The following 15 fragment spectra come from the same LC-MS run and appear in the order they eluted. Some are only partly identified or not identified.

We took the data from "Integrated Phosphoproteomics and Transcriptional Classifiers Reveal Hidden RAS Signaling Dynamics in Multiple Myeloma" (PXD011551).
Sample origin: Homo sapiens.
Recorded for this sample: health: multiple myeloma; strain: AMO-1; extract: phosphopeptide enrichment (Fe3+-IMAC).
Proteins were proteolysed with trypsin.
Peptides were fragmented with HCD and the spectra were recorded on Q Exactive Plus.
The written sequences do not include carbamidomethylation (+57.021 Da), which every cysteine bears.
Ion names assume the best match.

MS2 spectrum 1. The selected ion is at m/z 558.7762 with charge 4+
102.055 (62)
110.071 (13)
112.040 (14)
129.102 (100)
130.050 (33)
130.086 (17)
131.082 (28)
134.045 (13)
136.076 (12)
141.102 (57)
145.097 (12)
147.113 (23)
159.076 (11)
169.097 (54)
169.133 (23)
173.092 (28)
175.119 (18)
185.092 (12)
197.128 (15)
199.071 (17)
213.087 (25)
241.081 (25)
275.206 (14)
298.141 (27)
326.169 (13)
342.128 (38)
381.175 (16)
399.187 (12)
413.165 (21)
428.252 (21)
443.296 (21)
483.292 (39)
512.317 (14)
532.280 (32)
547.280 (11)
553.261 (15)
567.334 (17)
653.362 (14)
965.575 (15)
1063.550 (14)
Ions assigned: a1 = 102.06 | y1-H2O = 129.10 | b1 = 130.05 | y1-NH3 = 130.09 | y1 = 147.11 | b2-H2O = 241.08 | y2 = 275.21 | PAE internal = 298.14 | PVE internal = 326.17 | b3-H2O = 342.13 | ETAP internal = 399.19 | b4-H2O = 413.17 | y4 = 443.30 | y9-H3PO4 2+ = 483.29 | y5-H3PO4 = 512.32 | y9 2+ = 532.28 | y11-H3PO4 2+ = 567.33 | y9-H3PO4 = 965.58 | y9 = 1063.55
First choice: [Acetyl]-SETAPAETATPAPVEKS[Phospho]PAKK, probability 90%
Modified residues: acetylation on the N-terminus and phosphorylation on S17 | Chemical formula: C93H155N24O37P | Order not shown by the fragments: E2-A12, P13-S17, P18-A19

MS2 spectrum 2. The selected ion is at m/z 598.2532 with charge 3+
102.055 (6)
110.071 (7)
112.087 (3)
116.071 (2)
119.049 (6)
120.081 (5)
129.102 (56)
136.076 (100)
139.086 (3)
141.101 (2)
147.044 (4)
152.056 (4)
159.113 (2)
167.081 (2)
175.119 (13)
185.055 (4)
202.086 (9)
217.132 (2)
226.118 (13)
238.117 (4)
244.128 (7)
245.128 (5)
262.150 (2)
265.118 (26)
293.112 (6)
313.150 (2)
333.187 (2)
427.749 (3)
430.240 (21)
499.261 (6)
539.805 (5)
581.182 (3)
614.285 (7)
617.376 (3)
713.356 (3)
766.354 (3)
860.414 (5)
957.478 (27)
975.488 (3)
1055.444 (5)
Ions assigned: Imm-E = 102.06 | Imm-R-NH3 = 112.09 | Imm-F = 120.08 | Imm-Y = 136.08 | y1 = 175.12 | PF-CO internal = 217.13 | DK internal = 244.13 | PF internal = 245.13 | y2 = 262.15 | a2 = 265.12 | b2 = 293.11 | y3 = 333.19 | y4 = 430.24 | y5-H3PO4 = 499.26 | y6-H3PO4 = 614.29 | y7-H3PO4 = 713.36 | y14-H3PO4 2+ = 766.35 | y9-H3PO4 = 957.48 | y9 = 1055.44
First choice: YEDSDKPFVDS[Phospho]PASR, probability 99%
Modified residues: phosphorylation on S11 | Chemical formula: C74H110N19O31P | Order not shown by the fragments: Y1-E2, D3-K6, P7-S11

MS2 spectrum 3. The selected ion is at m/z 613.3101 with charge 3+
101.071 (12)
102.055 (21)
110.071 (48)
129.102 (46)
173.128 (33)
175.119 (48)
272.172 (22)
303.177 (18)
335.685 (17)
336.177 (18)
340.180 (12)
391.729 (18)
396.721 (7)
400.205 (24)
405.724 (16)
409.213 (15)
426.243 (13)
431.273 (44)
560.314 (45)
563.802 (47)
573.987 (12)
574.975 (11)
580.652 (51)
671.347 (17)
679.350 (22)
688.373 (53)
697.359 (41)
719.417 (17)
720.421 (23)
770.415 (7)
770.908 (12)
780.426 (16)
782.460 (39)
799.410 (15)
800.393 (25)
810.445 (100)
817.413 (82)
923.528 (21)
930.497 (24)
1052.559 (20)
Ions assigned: Imm-Q = 101.07 | Imm-E = 102.06 | a2 = 173.13 | y1 = 175.12 | y2 = 303.18 | y5-H2O 2+ = 335.69 | y5-NH3 2+ = 336.18 | y6-H2O 2+ = 400.21 | b8-H3PO4 2+ = 405.72 | y6 2+ = 409.21 | b4-H3PO4 = 426.24 | y3 = 431.27 | y4 = 560.31 | prec-H3PO4 3+ = 580.65 | y5-NH3 = 671.35 | y5 = 688.37 | b7-H3PO4 = 697.36 | y13-H3PO4 2+ = 770.42 | y6-H2O = 799.41 | y6-NH3 = 800.39 | b8-H3PO4 = 810.45 | y6 = 817.41 | b9-H3PO4 = 923.53 | y7 = 930.50
First choice: SLS[Phospho]RPSSLIEQEKQR, probability 60%; SLSRPSS[Phospho]LIEQEKQR, probability 15%; S[Phospho]LSRPSSLIEQEKQR, probability 10%; SLSRPS[Phospho]SLIEQEKQR, probability 10%

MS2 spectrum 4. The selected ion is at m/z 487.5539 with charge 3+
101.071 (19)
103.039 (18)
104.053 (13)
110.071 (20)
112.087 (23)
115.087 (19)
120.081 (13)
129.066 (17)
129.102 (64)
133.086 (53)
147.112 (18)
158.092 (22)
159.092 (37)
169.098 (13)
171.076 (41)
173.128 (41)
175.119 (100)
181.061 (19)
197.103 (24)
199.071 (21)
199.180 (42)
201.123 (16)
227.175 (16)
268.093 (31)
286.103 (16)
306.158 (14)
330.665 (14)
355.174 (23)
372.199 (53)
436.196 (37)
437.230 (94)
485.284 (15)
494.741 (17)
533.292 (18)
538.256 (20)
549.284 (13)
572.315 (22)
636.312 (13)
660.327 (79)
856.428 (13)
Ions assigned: Imm-Q = 101.07 | Imm-M = 104.05 | Imm-R-NH3 = 112.09 | y1-NH3 = 158.09 | y1 = 175.12 | a2 = 199.18 | b2 = 227.18 | y3-CH4SO = 372.20 | y3 = 436.20 | y4-CH4SO = 485.28 | y4 = 549.28 | y5-CH4SO = 572.32 | y5 = 636.31
First choice: ILSQS[Phospho]TDSLNM[Oxidation]R, probability 40%; ILSQST[Phospho]DSLNM[Oxidation]R, probability 30%; ILS[Phospho]QSTDSLNM[Oxidation]R, probability 20%

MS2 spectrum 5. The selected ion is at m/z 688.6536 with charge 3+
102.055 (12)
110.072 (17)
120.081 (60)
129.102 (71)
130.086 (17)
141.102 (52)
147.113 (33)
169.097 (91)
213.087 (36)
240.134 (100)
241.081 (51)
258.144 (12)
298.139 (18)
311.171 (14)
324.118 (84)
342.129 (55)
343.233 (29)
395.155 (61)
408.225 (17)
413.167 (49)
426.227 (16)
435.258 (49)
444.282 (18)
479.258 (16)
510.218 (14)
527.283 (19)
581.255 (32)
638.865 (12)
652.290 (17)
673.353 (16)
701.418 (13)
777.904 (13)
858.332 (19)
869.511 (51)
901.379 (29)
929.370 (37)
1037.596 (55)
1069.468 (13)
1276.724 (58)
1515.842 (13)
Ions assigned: Imm-E = 102.06 | y1-H2O = 129.10 | y1-NH3 = 130.09 | y1 = 147.11 | APA internal = 240.13 | PAE internal = 298.14 | APAA internal = 311.17 | y3 = 343.23 | PAAPA internal = 408.23 | y8 2+ = 435.26 | y4 = 444.28 | PAAPAA internal = 479.26 | PAEKT internal = 527.28 | y13 2+ = 638.87 | y6 = 701.42 | b9-H3PO4 = 858.33 | y8 = 869.51 | b18-NH3 2+ = 901.38 | b10-H3PO4 = 929.37 | y10 = 1037.60 | y13 = 1276.72 | y16 = 1515.84
First choice: S[Phospho]ET[Phospho]APAAPAAPAPAEKTPVK, probability 90%
Modified residues: phosphorylation on S1 and phosphorylation on T3 | Chemical formula: C84H140N22O34P2 | Order not shown by the fragments: S1-A4, P5-A7, P8-A10, P11-A12, P13-A14, E15-K16, P18-V19

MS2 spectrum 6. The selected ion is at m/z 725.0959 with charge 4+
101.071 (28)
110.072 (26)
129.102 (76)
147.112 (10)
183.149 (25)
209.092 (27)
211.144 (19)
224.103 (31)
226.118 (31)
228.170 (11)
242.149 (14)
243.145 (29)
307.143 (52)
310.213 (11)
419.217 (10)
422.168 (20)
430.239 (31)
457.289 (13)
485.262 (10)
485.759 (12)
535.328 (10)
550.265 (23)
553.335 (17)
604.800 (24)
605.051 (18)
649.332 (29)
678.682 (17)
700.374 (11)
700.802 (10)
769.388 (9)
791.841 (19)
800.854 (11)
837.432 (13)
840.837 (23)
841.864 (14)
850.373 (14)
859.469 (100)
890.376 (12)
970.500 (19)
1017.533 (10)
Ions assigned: Imm-Q = 101.07 | Imm-H = 110.07 | y1-H2O = 129.10 | y1 = 147.11 | PI-CO internal = 183.15 | PI internal = 211.14 | b2-NH3 = 226.12 | VK internal = 228.17 | IQ internal = 242.15 | b2 = 243.15 | y2 = 307.14 | PIV internal = 310.21 | y3 = 422.17 | y7 2+ = 430.24 | y8-H2O 2+ = 485.26 | y8-NH3 2+ = 485.76 | y4 = 550.27 | PIVKD internal = 553.34 | y5 = 649.33 | b14-H3PO4 2+ = 700.80 | b16-H3PO4 2+ = 800.85 | b16-H2O 2+ = 840.84 | y7 = 859.47 | b17-H2O 2+ = 890.38 | y8-NH3 = 970.50
First choice: NKSTSSAMS[Phospho]GSHQDLSVIQPIVKDCK, probability 15%; NKSTSS[Phospho]AMSGSHQDLSVIQPIVKDCK, probability 15%; NKS[Phospho]TSSAMSGSHQDLSVIQPIVKDCK, probability 15%; NKSTS[Phospho]SAMSGSHQDLSVIQPIVKDCK, probability 15%

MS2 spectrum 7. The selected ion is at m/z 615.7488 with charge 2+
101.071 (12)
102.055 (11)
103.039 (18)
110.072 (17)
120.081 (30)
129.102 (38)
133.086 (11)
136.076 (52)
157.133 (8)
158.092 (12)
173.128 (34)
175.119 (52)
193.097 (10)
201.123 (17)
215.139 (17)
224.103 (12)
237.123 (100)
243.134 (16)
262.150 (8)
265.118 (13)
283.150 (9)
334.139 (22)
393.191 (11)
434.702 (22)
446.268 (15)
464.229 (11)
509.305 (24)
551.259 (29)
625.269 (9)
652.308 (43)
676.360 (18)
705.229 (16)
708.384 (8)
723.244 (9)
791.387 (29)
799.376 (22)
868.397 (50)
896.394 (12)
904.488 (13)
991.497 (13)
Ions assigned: Imm-F = 120.08 | Imm-Y = 136.08 | y1-NH3 = 158.09 | y1 = 175.12 | a2 = 237.12 | y2 = 262.15 | b2 = 265.12 | b3-H3PO4 = 334.14 | y3 = 393.19 | y8-H3PO4 2+ = 434.70 | y4 = 464.23 | y5 = 551.26 | y6 = 652.31 | y7 = 799.38 | y8-H3PO4 = 868.40
First choice: TYS[Phospho]FTSAMSR, probability 99%
Modified residues: phosphorylation on S3 | Chemical formula: C49H76N13O20PS | Order not shown by the fragments: T1-Y2

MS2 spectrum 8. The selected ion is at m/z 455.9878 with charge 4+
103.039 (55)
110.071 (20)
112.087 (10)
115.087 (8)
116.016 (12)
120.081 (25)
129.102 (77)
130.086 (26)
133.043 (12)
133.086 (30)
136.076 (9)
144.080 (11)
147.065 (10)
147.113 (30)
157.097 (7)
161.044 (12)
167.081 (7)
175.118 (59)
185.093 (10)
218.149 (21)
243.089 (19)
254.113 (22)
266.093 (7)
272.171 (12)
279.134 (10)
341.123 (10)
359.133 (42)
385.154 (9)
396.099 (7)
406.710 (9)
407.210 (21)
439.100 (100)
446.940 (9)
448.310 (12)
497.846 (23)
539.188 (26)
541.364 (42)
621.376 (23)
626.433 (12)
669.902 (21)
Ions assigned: Imm-R-NH3 = 112.09 | Imm-C(cam) = 133.04 | b2-H3PO4 = 167.08 | y1 = 175.12 | b3-H3PO4 = 254.11 | b4-H3PO4 = 385.15 | y11 3+ = 446.94 | y7 2+ = 448.31 | y8 2+ = 497.85 | y9 2+ = 541.36 | y10 2+ = 621.38 | y5 = 626.43 | y11 2+ = 669.90
First choice: S[Phospho]PSMPCSVIRPILKR, probability 85%; SPS[Phospho]MPCSVIRPILKR, probability 10%
Modified residues: phosphorylation on S1 | Chemical formula: C75H134N23O23PS2 | Order not shown by the fragments: S1-M4, I9-R10, P11-K14

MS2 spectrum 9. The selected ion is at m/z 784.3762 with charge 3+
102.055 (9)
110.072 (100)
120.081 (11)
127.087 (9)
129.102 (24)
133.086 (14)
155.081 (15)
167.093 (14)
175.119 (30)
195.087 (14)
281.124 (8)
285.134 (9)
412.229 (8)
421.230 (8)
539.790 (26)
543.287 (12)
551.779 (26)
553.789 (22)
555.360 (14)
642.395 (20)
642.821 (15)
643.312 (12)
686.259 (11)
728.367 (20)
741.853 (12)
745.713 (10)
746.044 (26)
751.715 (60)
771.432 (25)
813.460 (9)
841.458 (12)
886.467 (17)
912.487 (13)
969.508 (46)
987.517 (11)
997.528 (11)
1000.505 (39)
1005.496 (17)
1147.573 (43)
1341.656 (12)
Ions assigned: Imm-E = 102.06 | Imm-F = 120.08 | a2 = 127.09 | b2 = 155.08 | y1 = 175.12 | b4-H3PO4 = 281.12 | y9 2+ = 551.78 | prec-H3PO4 3+ = 751.72 | b11-H3PO4 = 997.53 | y8 = 1005.50
First choice: GPGS[Phospho]PPRTPPAPGPPSFEEQLR, probability 60%; GPGSPPRT[Phospho]PPAPGPPSFEEQLR, probability 30%

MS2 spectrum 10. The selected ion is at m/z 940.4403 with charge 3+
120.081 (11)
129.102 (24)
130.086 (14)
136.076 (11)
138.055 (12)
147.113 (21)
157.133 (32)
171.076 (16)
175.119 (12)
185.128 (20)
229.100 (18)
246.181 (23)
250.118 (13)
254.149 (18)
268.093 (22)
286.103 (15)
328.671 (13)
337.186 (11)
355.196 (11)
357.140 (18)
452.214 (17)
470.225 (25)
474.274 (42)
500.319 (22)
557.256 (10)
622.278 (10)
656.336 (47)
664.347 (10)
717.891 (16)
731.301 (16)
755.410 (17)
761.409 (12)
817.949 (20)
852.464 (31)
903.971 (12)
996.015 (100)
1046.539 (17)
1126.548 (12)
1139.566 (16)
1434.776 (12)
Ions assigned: y1-H2O = 129.10 | y1-NH3 = 130.09 | y1 = 147.11 | a2 = 157.13 | b2 = 185.13 | PM internal = 229.10 | y2 = 246.18 | b3-H3PO4 = 254.15 | b4-H3PO4 = 355.20 | PSGD internal = 357.14 | b5-H3PO4 = 470.23 | y4 = 474.27 | PSGDLS internal = 557.26 | y13 2+ = 717.89 | b7-H3PO4 = 731.30 | y7 = 755.41 | y14 2+ = 761.41 | y15 2+ = 817.95 | y8 = 852.46 | y17 2+ = 903.97 | y19 2+ = 996.02 | y20 2+ = 1046.54 | y21 2+ = 1126.55 | y13 = 1434.78
First choice: ALS[Phospho]TDCTPSGDLSPLSREPPPSPMVK, probability 85%; ALST[Phospho]DCTPSGDLSPLSREPPPSPMVK, probability 15%
Modified residues: phosphorylation on S3 | Chemical formula: C116H192N31O44PS2 | Order not shown by the fragments: A1-L2, S3-D5, P8-S9, G10-D11, P14-E18, P20-S22, P23-M24

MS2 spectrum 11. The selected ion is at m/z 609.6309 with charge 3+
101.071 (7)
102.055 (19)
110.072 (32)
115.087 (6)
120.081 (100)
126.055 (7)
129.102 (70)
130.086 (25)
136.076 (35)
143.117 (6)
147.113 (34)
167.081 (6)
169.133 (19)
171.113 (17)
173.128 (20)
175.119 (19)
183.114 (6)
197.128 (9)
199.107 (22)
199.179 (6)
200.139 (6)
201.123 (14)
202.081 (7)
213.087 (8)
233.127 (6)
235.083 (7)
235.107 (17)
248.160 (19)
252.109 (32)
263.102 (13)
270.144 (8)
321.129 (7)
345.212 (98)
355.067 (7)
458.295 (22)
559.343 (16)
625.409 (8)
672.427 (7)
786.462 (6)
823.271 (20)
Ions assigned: Imm-H = 110.07 | Imm-F = 120.08 | y1-H2O = 129.10 | y1-NH3 = 130.09 | y1 = 147.11 | PT-CO internal = 171.11 | SL-CO internal = 173.13 | SL-H2O internal = 183.11 | PT internal = 199.11 | SL internal = 201.12 | SN internal = 202.08 | b2-NH3 = 235.08 | SF internal = 235.11 | y2 = 248.16 | b2 = 252.11 | b3-H3PO4 = 321.13 | y3 = 345.21 | y4 = 458.30 | y5 = 559.34 | y6 = 672.43 | y7 = 786.46 | b7-H2O = 823.27
First choice: NHS[Phospho]TSFSLSNLTLPTK, probability 55%; NHSTS[Phospho]FSLSNLTLPTK, probability 20%; NHSTSFS[Phospho]LSNLTLPTK, probability 10%; NHST[Phospho]SFSLSNLTLPTK, probability 10%

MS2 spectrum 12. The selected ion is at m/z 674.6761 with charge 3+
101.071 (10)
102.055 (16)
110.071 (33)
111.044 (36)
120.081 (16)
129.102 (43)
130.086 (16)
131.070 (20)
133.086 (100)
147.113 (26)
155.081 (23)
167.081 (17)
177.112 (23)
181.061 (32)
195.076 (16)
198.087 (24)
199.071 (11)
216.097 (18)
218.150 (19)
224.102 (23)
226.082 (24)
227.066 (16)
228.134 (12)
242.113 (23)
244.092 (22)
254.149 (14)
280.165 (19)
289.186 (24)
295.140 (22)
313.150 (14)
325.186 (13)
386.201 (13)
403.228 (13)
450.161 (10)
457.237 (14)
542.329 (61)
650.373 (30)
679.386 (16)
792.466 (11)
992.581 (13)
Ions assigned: a1 = 101.07 | Imm-H = 110.07 | y1-H2O = 129.10 | y1-NH3 = 130.09 | y1 = 147.11 | a2 = 216.10 | y2 = 218.15 | PGS-H2O internal = 224.10 | b2-H2O = 226.08 | b2-NH3 = 227.07 | GVA internal = 228.13 | PGS internal = 242.11 | b2 = 244.09 | PGV internal = 254.15 | y3 = 289.19 | a3 = 313.15 | PGVA internal = 325.19 | y6 = 542.33 | y7 = 679.39 | y8 = 792.47 | y10 = 992.58
First choice: QDPGSAPS[Phospho]PLSLLHPGVAAK, probability 70%; QDPGS[Phospho]APSPLSLLHPGVAAK, probability 15%

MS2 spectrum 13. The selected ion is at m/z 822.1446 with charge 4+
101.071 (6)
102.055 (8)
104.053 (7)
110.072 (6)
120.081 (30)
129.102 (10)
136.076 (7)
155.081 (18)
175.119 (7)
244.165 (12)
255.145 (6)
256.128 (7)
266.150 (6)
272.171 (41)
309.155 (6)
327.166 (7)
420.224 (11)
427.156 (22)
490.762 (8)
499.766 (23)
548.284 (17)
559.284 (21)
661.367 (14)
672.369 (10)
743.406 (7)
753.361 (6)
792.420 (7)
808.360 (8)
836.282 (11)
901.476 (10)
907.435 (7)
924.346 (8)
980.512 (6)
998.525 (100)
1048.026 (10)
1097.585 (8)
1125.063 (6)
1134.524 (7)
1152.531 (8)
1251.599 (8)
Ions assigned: a1 = 101.07 | Imm-E = 102.06 | Imm-M = 104.05 | PG internal = 155.08 | y1 = 175.12 | y2-NH3 = 255.15 | PGT internal = 256.13 | PPA internal = 266.15 | y2 = 272.17 | PGTA internal = 327.17 | PGPPA internal = 420.22 | y10-H2O 2+ = 490.76 | y10 2+ = 499.77 | PGPPAQ internal = 548.28 | y5 = 559.28 | y6 = 672.37 | y7 = 743.41 | b8-NH3 = 836.28 | y9 = 901.48 | b9 = 924.35 | y10-H2O = 980.51 | y10 = 998.53 | y21 2+ = 1048.03 | y11 = 1097.59 | y23 2+ = 1125.06
First choice: QSS[Phospho]PSTNAALPGPPAQLMDSSAVPGTALGTEPR, probability 50%; QS[Phospho]SPSTNAALPGPPAQLMDSSAVPGTALGTEPR, probability 15%; QSSPS[Phospho]TNAALPGPPAQLMDSSAVPGTALGTEPR, probability 15%; QSSPST[Phospho]NAALPGPPAQLMDSSAVPGTALGTEPR, probability 5%

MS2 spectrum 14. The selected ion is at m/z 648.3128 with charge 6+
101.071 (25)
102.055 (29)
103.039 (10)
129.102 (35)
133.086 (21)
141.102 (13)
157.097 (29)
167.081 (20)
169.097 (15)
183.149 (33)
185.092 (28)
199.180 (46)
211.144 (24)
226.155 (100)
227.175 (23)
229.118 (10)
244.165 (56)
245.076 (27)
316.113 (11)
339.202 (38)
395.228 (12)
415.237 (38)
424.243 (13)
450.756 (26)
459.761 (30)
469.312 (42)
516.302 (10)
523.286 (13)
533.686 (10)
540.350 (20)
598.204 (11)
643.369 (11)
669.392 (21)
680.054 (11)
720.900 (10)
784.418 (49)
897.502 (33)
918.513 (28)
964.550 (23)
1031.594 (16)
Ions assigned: Imm-Q = 101.07 | Imm-E = 102.06 | y1-H2O = 129.10 | a2 = 199.18 | y2-H2O = 226.16 | b2 = 227.18 | y2 = 244.17 | DEA internal = 316.11 | PLQ internal = 339.20 | y4 = 469.31 | y5 = 540.35 | y18 3+ = 643.37 | y6 = 669.39 | y7 = 784.42 | y8 = 897.50 | y18 2+ = 964.55
First choice: LLEDS[Phospho]DSEDEAAPS[Phospho]PLQPALRPNPTAILDEAPKPK, probability 25%; LLEDSDS[Phospho]EDEAAPS[Phospho]PLQPALRPNPTAILDEAPKPK, probability 20%; LLEDS[Phospho]DS[Phospho]EDEAAPSPLQPALRPNPTAILDEAPKPK, probability 15%

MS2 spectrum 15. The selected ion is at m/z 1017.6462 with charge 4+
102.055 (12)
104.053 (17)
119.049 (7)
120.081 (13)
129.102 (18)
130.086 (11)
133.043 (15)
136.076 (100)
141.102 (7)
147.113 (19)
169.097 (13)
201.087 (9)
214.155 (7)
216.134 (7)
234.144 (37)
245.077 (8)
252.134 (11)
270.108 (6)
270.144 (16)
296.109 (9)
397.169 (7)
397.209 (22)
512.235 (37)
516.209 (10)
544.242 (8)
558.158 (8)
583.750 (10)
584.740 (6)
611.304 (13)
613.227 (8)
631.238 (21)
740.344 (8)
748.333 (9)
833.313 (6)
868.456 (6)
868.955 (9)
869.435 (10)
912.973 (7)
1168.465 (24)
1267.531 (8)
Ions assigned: Imm-E = 102.06 | Imm-M = 104.05 | Imm-F = 120.08 | y1-H2O = 129.10 | y1-NH3 = 130.09 | Imm-C(cam) = 133.04 | Imm-Y = 136.08 | PA-CO internal = 141.10 | y1 = 147.11 | PA internal = 169.10 | AE internal = 201.09 | a2 = 214.16 | y2-H2O = 216.13 | y2 = 234.14 | DE internal = 245.08 | PAT-H2O internal = 252.13 | PAT internal = 270.14 | b4-NH3 = 397.17 | y3 = 397.21 | y4 = 512.24 | PATMD internal = 516.21 | b5-NH3 = 544.24 | y10-H3PO4 2+ = 584.74 | y5 = 611.30 | PATMDD internal = 631.24 | y6 = 740.34 | b7-NH3 = 748.33 | y10-H3PO4 = 1168.47 | y11-H3PO4 = 1267.53
First choice: QLGDFFGMSNSYAECYPATMDDMAVDS[Phospho]DEEVDYSK, probability 60%